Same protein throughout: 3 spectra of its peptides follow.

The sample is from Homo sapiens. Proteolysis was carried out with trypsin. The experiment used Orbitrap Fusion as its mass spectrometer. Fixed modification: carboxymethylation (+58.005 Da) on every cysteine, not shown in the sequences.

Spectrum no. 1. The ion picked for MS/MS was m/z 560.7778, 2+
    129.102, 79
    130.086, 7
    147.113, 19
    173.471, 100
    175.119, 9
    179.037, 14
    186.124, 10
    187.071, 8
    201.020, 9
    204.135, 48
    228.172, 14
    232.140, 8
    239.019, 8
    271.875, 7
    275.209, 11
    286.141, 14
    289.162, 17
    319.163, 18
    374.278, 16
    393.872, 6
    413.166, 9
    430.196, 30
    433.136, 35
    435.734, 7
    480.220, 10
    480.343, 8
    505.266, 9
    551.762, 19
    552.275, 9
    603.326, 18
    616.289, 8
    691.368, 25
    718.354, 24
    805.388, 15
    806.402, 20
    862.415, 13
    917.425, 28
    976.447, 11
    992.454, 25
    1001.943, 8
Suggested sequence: KGEN(+0.98)SVSVDGK
Confidence: almost certain
Ions assigned: 129.10 = y1-H2O, 130.09 = y1-NH3, 147.11 = y1, 186.12 = b2, 204.14 = y2, 319.16 = y3, 413.17 = b4-NH3, 430.20 = b4, 505.27 = y5, 552.28 = prec-NH3^2, 616.29 = b6, 691.37 = y7, 806.40 = y8, 917.43 = b9, 992.45 = y10

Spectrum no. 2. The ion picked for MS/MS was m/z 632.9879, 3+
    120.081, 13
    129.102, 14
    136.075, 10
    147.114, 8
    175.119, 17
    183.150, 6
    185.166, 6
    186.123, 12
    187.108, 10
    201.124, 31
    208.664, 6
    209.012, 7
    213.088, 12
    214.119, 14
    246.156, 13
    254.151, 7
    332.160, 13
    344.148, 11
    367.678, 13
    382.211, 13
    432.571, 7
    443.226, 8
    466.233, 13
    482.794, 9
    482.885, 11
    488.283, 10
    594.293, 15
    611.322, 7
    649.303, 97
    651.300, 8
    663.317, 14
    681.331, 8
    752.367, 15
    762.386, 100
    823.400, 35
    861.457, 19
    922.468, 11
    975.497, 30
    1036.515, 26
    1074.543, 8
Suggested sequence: PDPGVQSAAVNVICELAR
Confidence: almost certain
Ions assigned: 175.12 = y1, 186.12 = VN-CO internal, 213.09 = b2, 214.12 = VN internal, 246.16 = y2, 254.15 = PGV internal, 382.21 = PGVQ internal, 466.23 = b5, 488.28 = y4, 594.29 = b6, 649.30 = y5, 663.32 = b7-H2O, 681.33 = b7, 752.37 = b8, 762.39 = y6, 823.40 = b9, 861.46 = y7, 922.47 = b10, 975.50 = y8, 1036.52 = b11

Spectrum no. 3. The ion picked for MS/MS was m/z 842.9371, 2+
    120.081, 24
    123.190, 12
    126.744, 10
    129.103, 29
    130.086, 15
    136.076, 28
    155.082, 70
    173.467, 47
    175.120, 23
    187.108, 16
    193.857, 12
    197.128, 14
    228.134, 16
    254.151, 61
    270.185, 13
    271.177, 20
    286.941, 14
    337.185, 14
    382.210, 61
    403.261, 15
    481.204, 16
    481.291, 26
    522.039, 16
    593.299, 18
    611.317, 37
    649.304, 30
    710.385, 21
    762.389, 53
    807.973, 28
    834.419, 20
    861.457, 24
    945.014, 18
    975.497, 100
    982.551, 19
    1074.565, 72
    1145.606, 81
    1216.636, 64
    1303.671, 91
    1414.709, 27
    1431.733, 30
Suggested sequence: PGVQSAAVNVICELAR
Confidence: almost certain
Ions assigned: 155.08 = b2, 175.12 = y1, 228.13 = VQ internal, 254.15 = b3, 382.21 = b4, 593.30 = b7-H2O, 611.32 = b7, 649.30 = y5, 710.39 = b8, 762.39 = y6, 834.42 = prec-NH3^2, 861.46 = y7, 975.50 = y8, 1074.57 = y9, 1145.61 = y10, 1216.64 = y11, 1303.67 = y12, 1414.71 = y13-NH3, 1431.73 = y13

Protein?
AP-3 complex subunit delta-1 (AP3D1, O14617).

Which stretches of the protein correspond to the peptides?
PDPGVQSAAVNVICELAR (195-212), PGVQSAAVNVICELAR (197-212), KGENSVSVDGK (1122-1132).

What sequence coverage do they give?
covered=29; length=1153 residues; coverage=3%